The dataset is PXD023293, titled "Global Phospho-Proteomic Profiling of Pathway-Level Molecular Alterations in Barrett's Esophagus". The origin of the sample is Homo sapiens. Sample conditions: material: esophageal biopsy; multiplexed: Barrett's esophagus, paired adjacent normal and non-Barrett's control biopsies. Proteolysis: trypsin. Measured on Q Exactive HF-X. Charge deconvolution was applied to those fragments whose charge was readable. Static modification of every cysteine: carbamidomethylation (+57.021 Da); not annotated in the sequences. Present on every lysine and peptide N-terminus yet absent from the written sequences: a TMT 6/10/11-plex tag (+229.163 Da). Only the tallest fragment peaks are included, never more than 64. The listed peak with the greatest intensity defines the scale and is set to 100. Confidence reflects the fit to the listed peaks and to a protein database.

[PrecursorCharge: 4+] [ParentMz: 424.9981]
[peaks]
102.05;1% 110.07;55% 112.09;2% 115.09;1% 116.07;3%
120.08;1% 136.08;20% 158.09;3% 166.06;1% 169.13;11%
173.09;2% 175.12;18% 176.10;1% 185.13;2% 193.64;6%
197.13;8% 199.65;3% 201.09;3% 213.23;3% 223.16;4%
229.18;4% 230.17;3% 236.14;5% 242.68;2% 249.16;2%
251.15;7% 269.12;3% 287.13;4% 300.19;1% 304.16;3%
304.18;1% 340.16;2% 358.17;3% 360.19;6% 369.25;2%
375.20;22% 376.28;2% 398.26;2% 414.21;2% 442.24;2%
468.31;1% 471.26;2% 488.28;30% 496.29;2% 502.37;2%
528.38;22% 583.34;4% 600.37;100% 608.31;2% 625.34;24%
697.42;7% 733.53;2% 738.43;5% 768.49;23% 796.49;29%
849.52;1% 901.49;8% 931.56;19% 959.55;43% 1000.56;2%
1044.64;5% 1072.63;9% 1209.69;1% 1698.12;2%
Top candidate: RVDPVYIHLAER (prob. 99%)
Formula: C74[13C]4H126N21[15N]O20 | Theoretical neutral mass: 1695.9623 Da | Intensity explained: 87% | Bond coverage: 10 of 11 | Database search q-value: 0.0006 | Protein: Acetyl-CoA carboxylase 1 (ACACA, Q13085) | Residues: 2139-2150 | Species: Homo sapiens | Order not fixed by the main ion series: V2-D3
Annotation: y1 = 175.12; y2 = 304.16; y3 = 375.20; y4 = 488.28; y5 = 625.34; y6 = 738.43; y7 = 901.49; y8 = 1000.56; b1^2+ = 193.64; b3 = 600.37; b4 = 697.42; b5 = 796.49; b6 = 959.55; b7 = 1072.63; b8 = 1209.69; y1-NH3 = 158.09; y2-NH3 = 287.13; y3-NH3 = 358.17; y4-NH3 = 471.26; y5-NH3 = 608.31; y7-H2O^2+ = 442.24; b2-NH3 = 468.31; b3-NH3 = 583.34; a5 = 768.49; a6 = 931.56; a7 = 1044.64; internal-PV-CO = 169.13; internal-AE-CO = 173.09; internal-LA = 185.13; internal-PV = 197.13; internal-AE = 201.09; internal-IH-CO = 223.16; internal-IH = 251.15; internal-PVY = 360.19; internal-YIH = 414.21; imm(E) = 102.05; imm(H) = 110.07; imm(R-NH3) = 112.09; imm(Y) = 136.08; tag ion = 230.17